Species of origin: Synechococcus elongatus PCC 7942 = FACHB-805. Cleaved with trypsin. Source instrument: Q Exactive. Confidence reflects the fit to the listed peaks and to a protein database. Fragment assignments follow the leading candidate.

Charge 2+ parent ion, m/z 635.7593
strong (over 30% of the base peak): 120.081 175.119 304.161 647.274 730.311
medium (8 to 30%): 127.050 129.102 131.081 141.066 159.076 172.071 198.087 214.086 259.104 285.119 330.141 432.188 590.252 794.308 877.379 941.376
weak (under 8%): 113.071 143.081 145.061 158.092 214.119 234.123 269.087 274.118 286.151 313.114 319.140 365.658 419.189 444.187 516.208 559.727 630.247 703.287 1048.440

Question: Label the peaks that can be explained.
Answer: 175.119 = y1, 304.161 = y2, 419.189 = y3, 590.252 = y5, 647.274 = y6, 794.308 = y7, 941.376 = y8, 159.076 = b2, 330.141 = b4, 158.092 = y1-NH3, 286.151 = y2-H2O, 516.208 = y4-NH3, 630.247 = y6-NH3, 730.311 = y7-CH4SO, 877.379 = y8-CH4SO, 1048.440 = y10-CH4SO, 141.066 = b2-H2O, 198.087 = b3-H2O, 313.114 = b4-NH3, 131.081 = a2, 127.050 = int(SG-H2O), 145.061 = int(SG), 172.071 = int(GN), 259.104 = int(SGN), 319.140 = int(GNF), 120.081 = imm F

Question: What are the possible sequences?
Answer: ASGNFM(ox)GGNDER, 99%